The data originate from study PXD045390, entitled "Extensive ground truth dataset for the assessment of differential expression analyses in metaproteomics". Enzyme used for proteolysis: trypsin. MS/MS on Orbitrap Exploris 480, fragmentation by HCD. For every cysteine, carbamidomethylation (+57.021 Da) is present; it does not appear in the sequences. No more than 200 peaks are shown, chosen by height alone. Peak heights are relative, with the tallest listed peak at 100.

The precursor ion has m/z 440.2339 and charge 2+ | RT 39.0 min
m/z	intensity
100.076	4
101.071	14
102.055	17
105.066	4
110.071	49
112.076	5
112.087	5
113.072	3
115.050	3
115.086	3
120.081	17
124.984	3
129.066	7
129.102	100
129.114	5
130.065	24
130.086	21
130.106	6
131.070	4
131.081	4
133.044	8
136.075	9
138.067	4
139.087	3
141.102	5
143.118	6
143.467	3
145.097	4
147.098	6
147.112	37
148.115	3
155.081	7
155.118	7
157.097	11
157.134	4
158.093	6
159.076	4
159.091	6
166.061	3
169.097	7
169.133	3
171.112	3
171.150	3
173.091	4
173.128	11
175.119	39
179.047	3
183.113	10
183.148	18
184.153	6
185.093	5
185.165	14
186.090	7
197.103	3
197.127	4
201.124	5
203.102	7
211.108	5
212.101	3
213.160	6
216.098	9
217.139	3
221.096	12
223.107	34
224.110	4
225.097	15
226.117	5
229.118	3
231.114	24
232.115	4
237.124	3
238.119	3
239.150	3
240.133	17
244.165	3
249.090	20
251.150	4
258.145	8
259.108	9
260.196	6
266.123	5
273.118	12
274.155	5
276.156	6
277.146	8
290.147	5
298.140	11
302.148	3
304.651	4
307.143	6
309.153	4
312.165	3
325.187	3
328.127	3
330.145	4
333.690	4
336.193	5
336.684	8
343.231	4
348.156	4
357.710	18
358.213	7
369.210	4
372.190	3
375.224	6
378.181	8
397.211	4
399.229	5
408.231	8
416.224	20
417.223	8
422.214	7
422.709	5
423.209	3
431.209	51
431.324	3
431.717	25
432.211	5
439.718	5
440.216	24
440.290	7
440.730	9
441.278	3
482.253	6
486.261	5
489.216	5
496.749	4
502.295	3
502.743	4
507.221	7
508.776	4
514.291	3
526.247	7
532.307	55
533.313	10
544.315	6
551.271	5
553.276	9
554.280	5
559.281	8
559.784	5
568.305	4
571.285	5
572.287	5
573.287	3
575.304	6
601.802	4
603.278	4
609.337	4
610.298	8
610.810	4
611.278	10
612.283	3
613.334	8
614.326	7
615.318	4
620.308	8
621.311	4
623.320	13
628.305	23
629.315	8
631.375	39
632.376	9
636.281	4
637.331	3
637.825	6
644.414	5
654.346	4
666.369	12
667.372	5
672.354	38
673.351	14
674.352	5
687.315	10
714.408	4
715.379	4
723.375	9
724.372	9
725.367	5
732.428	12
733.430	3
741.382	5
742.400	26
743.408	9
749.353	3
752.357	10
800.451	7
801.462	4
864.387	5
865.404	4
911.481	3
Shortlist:
#1 M[+15.9949]TVTGNLK - high, 99%
Monoisotopic mass: 878.4532 Da | Error: +0.1 ppm | Explained intensity: 24% | Order taken from the database: T4-N6
Peak annotations: y1 at 147.112 | y2 at 260.196 | y5 at 532.307 | y6 at 631.375 | y7 at 732.428 | b2 at 249.090 | b3 at 348.156 | y1-H2O at 129.102 | y1-NH3 at 130.086 | y5-NH3²⁺ at 258.145 | y7-H2O at 714.408 | y7-H2O²⁺ at 357.710 | b2-CH4SO at 185.093 | b3-H2O at 330.145 | a2 at 221.096 | prec-CH4SO²⁺ at 408.231 | prec-NH3²⁺ at 431.717 | y1 M+1 at 148.115 | y7-H2O²⁺ M+1 at 358.213 | y5 M+1 at 533.313 | y6 M+1 at 632.376 | y7 M+1 at 733.430